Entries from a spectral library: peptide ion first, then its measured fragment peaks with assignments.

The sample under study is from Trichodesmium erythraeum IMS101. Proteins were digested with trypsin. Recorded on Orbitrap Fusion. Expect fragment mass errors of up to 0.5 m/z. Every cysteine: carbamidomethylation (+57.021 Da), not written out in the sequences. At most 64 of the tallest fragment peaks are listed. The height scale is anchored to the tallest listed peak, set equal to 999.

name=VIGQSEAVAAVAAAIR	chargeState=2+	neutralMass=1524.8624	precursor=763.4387
mz, Relative intensity, label
128.91, 95, 
135.99, 106, 
157.08, 85, y1-H2O
159.03, 94, 
173.12, 165, 
175.05, 191, y1
185.10, 323, a2
186.07, 113, 
201.07, 102, 
213.02, 134, b2
233.09, 108, 
242.03, 83, a3
248.04, 100, 
270.13, 102, b3
271.04, 82, 
287.09, 146, 
288.14, 108, y2
299.13, 80, 
300.05, 104, 
316.04, 76, 
339.05, 74, 
342.13, 74, y3-NH3
359.15, 89, y3
389.05, 91, 
398.11, 80, b4
422.28, 77, 
430.13, 160, y4
434.15, 89, 
466.03, 77, 
501.17, 187, y5
519.11, 81, 
529.18, 96, 
547.15, 76, 
555.18, 97, 
568.26, 110, 
572.12, 77, 
596.90, 92, 
600.30, 195, y6
614.09, 74, b6
664.13, 137, 
671.34, 330, y7
675.28, 138, 
686.38, 96, 
695.24, 130, 
722.42, 147, 
742.36, 999, y8
743.33, 239, y8 isotope
766.55, 136, 
782.27, 141, 
796.30, 93, 
828.30, 86, 
841.42, 474, y9
842.12, 89, 
842.49, 213, 
877.33, 82, 
912.50, 464, y10
913.39, 207, y10 isotope
926.92, 89, 
1041.51, 383, y11
1042.46, 202, y11 isotope
1128.53, 612, y12
1129.51, 284, y12 isotope
1313.62, 336, y14
1314.62, 179, y14 isotope
$$$$
Reliability: 99%

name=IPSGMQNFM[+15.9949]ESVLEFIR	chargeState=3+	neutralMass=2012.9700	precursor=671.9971
mz, Relative intensity, label
159.03, 53, 
175.01, 234, y1
243.08, 75, 
258.94, 52, 
271.15, 55, y2-NH3
276.99, 103, 
288.12, 73, y2
294.96, 50, 
345.05, 56, 
346.04, 51, 
373.08, 101, 
390.08, 98, 
409.13, 53, 
410.08, 49, 
415.59, 86, 
418.16, 83, y3-NH3
424.13, 79, 
435.18, 357, y3
436.20, 60, y3 isotope
438.14, 134, b8++
438.65, 71, 
486.15, 119, b5
501.13, 61, 
503.19, 93, 
544.15, 55, 
558.20, 60, 
564.17, 584, y4
564.71, 50, 
565.23, 132, 
569.20, 64, 
570.16, 50, 
579.17, 85, 
598.17, 82, 
603.22, 52, 
613.20, 85, 
614.24, 181, b6
615.13, 150, 
616.27, 49, 
677.29, 999, y5
678.33, 345, y5 isotope
711.24, 67, b7-NH3
728.27, 555, b7
729.25, 165, b7 isotope
745.20, 50, 
762.23, 57, 
776.39, 440, y6
777.32, 147, y6 isotope
847.36, 81, 
858.25, 88, 
859.29, 56, 
863.36, 367, y7
864.42, 210, y7 isotope
875.27, 260, b8
876.31, 180, b8 isotope
877.23, 50, 
974.40, 99, y8-H2O
992.44, 478, y8
993.43, 199, y8 isotope
994.35, 54, 
1022.34, 61, b9
1058.46, 50, 
1075.52, 120, 
1220.44, 78, b11-H2O
1221.39, 64, 
$$$$
Reliability: 99%

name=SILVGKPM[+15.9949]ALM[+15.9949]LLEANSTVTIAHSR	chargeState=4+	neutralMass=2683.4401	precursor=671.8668
mz, Relative intensity, label
128.95, 258, 
136.01, 220, 
143.11, 161, 
173.04, 999, a2
175.14, 121, y1
183.13, 149, 
185.08, 210, 
186.08, 161, 
201.01, 482, b2
202.05, 143, 
227.11, 122, 
245.05, 146, y2-NH3
262.07, 147, y2
314.14, 296, b3
342.10, 188, 
342.99, 130, 
360.91, 140, 
399.15, 280, y3
400.02, 126, 
427.12, 355, 
437.16, 181, 
452.18, 150, b5-H2O or y4-H2O
453.14, 122, 
470.11, 357, y4
471.13, 226, 
487.24, 129, 
516.19, 121, 
530.15, 157, 
544.18, 119, 
551.36, 123, 
576.12, 181, 
583.21, 359, y5
584.25, 143, y5 isotope
625.17, 225, 
650.14, 186, 
666.92, 161, 
684.23, 505, y6
685.31, 172, y6 isotope
697.09, 162, 
704.27, 137, 
734.39, 123, 
749.26, 167, 
761.22, 210, 
778.02, 196, 
780.77, 133, 
782.25, 150, 
783.39, 428, y7
784.32, 210, y7 isotope
840.33, 155, 
884.34, 161, y8
885.43, 122, 
887.29, 128, 
889.35, 626, 
890.36, 322, 
971.42, 337, y9
973.38, 185, 
1034.48, 178, 
1085.41, 210, y10
1086.46, 273, 
1087.41, 176, 
1156.38, 225, 
1157.46, 138, 
1285.41, 209, y12
1286.61, 142, 
$$$$
Reliability: 99%

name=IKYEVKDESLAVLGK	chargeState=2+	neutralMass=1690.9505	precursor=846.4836
mz, Relative intensity, label
129.08, 999, y1-H2O
136.03, 126, Imm-Y
146.90, 166, y1
186.04, 163, y2-H2O
204.08, 828, y2
242.10, 248, b2
293.09, 192, 
317.20, 854, y3
320.10, 156, 
405.19, 146, b3
416.13, 160, y4
449.10, 329, 
487.21, 159, y5
516.17, 141, b4-H2O
520.16, 117, 
534.21, 137, b4
538.11, 124, 
548.16, 327, 
573.18, 180, 
581.17, 121, 
589.76, 133, 
602.32, 121, 
616.26, 232, b5-NH3
619.18, 125, 
625.31, 140, 
628.77, 141, 
633.19, 144, b5
638.70, 135, 
644.22, 284, y12++
687.49, 135, y7
697.07, 145, 
716.63, 263, 
725.93, 735, y13++
726.33, 403, 
737.71, 181, 
743.26, 375, b6-H2O
744.36, 322, 
757.23, 146, 
764.28, 464, 
781.34, 117, 
789.79, 223, y14++
790.33, 221, 
798.54, 252, 
816.37, 136, y8
817.42, 122, 
826.27, 169, 
842.27, 201, 
876.34, 168, b7
896.02, 143, 
931.41, 402, y9
932.42, 127, y9 isotope
1017.71, 142, 
1035.37, 186, 
1059.48, 292, y10
1158.53, 320, y11
1159.60, 139, y11 isotope
1262.58, 127, 
1276.54, 348, b11
1277.60, 212, b11 isotope
1287.66, 201, y12
1375.68, 314, b12
1376.66, 236, b12 isotope
1450.67, 233, y13
1451.67, 145, y13 isotope
$$$$
Reliability: 99%

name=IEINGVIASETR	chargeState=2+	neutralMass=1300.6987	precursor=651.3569
mz, Relative intensity, label
128.98, 61, 
136.02, 55, 
157.07, 119, y1-H2O
172.06, 58, 
175.06, 104, y1
197.18, 51, 
200.08, 48, 
215.10, 501, a2
216.08, 48, 
226.09, 49, 
228.08, 77, 
243.07, 667, b2
244.09, 66, 
259.12, 57, y2-NH3
270.08, 49, 
271.11, 146, 
276.12, 247, y2
277.14, 48, 
285.12, 138, 
312.07, 49, 
339.12, 185, y6++ or b3-NH3
356.11, 74, b3
357.09, 48, 
367.07, 65, 
377.16, 50, 
384.10, 71, 
396.11, 71, 
414.17, 59, 
425.20, 51, 
450.20, 52, 
492.17, 142, y4
497.18, 54, 
527.14, 46, b5
532.69, 50, 
546.17, 64, y5-NH3
563.23, 554, y5
564.21, 72, y5 isotope
574.22, 60, 
581.31, 70, 
582.66, 72, 
583.23, 72, 
616.35, 47, 
625.30, 56, 
643.28, 169, precursor-NH3++
676.29, 999, y6
677.23, 320, y6 isotope
775.38, 204, y7
776.29, 78, y7 isotope
815.41, 47, y8-NH3
832.35, 675, y8
833.38, 229, y8 isotope
835.87, 67, 
911.36, 58, 
929.38, 96, y9-NH3
930.47, 47, y9-NH3 isotope
946.42, 882, y9
947.40, 307, y9 isotope
1042.45, 126, y10-NH3
1059.48, 595, y10
1060.42, 283, y10 isotope
1061.47, 48, 
1171.50, 68, y11-NH3
1188.54, 113, y11
1189.44, 69, y11 isotope
$$$$
Reliability: 99%